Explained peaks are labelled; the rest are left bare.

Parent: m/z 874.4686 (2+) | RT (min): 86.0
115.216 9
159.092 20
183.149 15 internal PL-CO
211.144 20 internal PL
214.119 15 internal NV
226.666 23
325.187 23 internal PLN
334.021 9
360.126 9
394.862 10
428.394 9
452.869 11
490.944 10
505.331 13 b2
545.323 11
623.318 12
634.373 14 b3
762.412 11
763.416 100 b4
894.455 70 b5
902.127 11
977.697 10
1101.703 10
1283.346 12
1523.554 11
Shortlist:
- [TMTpro]-SIEEMPLNVADLI [0.60]

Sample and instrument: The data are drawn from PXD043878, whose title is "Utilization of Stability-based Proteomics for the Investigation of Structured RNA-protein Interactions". The sample derives from Homo sapiens. The sample: strain: LNCaP; material: nuclear lysate. Proteolysis was carried out with trypsin. The fragmentation method was HCD, and the measurements were made on Orbitrap Exploris 480.